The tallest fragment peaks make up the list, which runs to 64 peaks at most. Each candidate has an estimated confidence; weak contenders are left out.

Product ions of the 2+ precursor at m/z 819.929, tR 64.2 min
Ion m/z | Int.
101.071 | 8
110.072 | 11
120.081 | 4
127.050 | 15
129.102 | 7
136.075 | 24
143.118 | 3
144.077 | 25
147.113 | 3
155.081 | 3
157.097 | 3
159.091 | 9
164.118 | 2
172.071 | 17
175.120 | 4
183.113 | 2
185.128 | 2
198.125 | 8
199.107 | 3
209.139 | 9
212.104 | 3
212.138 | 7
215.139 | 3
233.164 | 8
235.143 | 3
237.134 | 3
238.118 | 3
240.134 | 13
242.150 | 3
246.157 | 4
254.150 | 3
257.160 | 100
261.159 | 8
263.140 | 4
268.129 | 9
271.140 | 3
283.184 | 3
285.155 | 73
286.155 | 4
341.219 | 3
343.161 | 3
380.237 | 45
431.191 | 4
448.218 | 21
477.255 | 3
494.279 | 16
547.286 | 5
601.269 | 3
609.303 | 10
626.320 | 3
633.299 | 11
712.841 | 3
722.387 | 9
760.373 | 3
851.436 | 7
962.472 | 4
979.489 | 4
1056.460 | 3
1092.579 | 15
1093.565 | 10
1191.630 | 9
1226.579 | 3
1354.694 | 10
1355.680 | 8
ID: ALQSFIQAYATYPR[Label:13C(6)15N(4)]
Reliability: 0.30
Fragment matches: imm Q 101.071, imm F 120.081, imm Y 136.075, b_2 185.128, b_5 547.286, y_7 851.436, y_8-NH3 962.472, y_8 979.489, y_9 1092.579, b_10 1093.565

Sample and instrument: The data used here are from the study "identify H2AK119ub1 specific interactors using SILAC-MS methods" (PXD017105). Biological source: Homo sapiens. The sample: strain: HEK293T; material: nuclear extract pull-down; extract: mononucleosome pull-down, in-gel digest; bait: H2AK119ub1 mononucleosome and unmodified H2A mononucleosome mixed. Enzymatic digestion was performed using trypsin. Mass spectrometer Q Exactive, fragmentation HCD.